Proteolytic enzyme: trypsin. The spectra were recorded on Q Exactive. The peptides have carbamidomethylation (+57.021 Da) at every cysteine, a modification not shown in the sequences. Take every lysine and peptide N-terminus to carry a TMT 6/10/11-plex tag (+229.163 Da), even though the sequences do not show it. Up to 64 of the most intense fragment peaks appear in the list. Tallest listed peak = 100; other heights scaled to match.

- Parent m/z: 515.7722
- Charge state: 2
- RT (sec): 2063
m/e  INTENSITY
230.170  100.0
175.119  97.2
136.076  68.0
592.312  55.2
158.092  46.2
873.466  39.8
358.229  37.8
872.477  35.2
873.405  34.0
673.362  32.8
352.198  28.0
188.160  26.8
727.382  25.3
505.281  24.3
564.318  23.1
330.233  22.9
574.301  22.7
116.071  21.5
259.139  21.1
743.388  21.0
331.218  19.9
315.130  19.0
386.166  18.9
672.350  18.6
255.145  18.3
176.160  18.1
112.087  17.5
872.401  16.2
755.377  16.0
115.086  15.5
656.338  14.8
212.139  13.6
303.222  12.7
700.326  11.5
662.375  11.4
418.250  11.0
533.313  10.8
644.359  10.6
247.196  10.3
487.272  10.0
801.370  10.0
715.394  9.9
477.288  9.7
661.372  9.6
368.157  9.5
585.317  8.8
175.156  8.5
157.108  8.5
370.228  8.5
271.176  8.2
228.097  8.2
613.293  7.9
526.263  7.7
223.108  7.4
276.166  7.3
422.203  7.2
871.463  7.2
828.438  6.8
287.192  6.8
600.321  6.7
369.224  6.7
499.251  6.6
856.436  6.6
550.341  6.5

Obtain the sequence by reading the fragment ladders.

The precursor at m/z 515.7722 with charge 2+ has a neutral mass of 1029.530 Da.

Here is the y series, read from the C-terminus and starting from water plus a proton (19.018):
y1 175.119: +156.101 = R
y2 276.166: +101.047 = T
y4 526.263: +250.097 = a gap consistent with S + Y
y5 613.293: +87.030 = S
y6 700.326: +87.033 = S
Subtracting the last y ion from MH+: 330.21 = T with the terminal +229.16

Take a proton (1.007) as the start and read the b series from the N-terminus:
b1 331.218: +330.211 = T with the terminal +229.16
b2 418.250: +87.032 = S
b3 505.281: +87.031 = S
b4 592.312: +87.031 = S
b5 755.377: +163.065 = Y
Step from the last b ion to MH+ less water: 257.15 = a gap consistent with R + T

The spectrum matches TSSSYTR, whose calculated mass is 1029.529 Da.

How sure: 99%
Fragment annotation: [(175.12, "y1"), (276.17, "y2"), (526.26, "y4"), (613.29, "y5"), (700.33, "y6"), (331.22, "b1"), (418.25, "b2"), (505.28, "b3"), (592.31, "b4"), (755.38, "b5"), (157.11, "y1-18"), (158.09, "y1-17"), (259.14, "y2-17"), (422.20, "y3-17"), (487.27, "b3-18"), (574.30, "b4-18"), (303.22, "a1"), (477.29, "a3"), (564.32, "a4"), (727.38, "a5"), (112.09, "immonium R-17"), (136.08, "immonium Y"), (230.17, "cleaved tag")]